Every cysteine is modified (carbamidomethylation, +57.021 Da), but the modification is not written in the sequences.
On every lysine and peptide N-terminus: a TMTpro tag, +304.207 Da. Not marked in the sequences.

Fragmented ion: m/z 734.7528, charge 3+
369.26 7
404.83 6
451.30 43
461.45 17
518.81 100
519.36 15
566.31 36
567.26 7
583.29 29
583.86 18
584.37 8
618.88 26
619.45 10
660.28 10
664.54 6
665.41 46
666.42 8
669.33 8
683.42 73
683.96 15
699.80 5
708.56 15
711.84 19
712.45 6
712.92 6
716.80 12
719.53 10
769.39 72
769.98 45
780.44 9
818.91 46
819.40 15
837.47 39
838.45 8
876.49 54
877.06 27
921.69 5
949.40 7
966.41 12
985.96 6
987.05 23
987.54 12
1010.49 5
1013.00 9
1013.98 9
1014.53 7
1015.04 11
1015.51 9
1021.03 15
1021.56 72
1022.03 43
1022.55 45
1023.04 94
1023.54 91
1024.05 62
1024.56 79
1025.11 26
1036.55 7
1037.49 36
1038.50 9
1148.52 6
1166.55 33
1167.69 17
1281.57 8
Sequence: KALDEAEGDVDK (0.99)
Elemental formula: C77[13C]21H163N17[15N]6O32 | Calculated monoisotopic mass: 2201.2361 Da | Explained intensity: 49% | Bonds covered: 11 of 11 | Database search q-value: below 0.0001 | Protein's organism: Streptomyces formicae
Explained peaks: 369.26 = b1(2+); 404.83 = b2(2+); 451.30 = y1; 461.45 = b3(2+); 518.81 = b4(2+); 519.36 = y7(2+); 566.31 = y2; 567.26 = y2 isotope; 583.29 = b5(2+); 618.88 = b6(2+); 665.41 = y3; 666.42 = y3 isotope; 683.42 = b7(2+); 711.84 = b8(2+); 769.39 = b9(2+); 780.44 = y4; 818.91 = b10(2+); 837.47 = y5; 838.45 = y5 isotope; 876.49 = b11(2+); 921.69 = b3; 949.40 = y6-NH3; 966.41 = y6; 1036.55 = b4; 1037.49 = y7; 1038.50 = y7 isotope; 1166.55 = y8; 1167.69 = y8 isotope; 1281.57 = y9

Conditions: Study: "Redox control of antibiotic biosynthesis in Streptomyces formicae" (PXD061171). The sample was taken from Streptomyces formicae. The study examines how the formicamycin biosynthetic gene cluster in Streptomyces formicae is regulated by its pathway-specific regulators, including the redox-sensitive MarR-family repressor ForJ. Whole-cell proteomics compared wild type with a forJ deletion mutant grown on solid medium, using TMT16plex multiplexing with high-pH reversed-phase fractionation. Sample details: material: whole-cell biomass; medium: SFM agar; time: 5 days growth. Digestion enzyme: trypsin. Fragmentation: CID; instrument: Orbitrap Eclipse. Fragment m/z values are accurate only to about 0.5.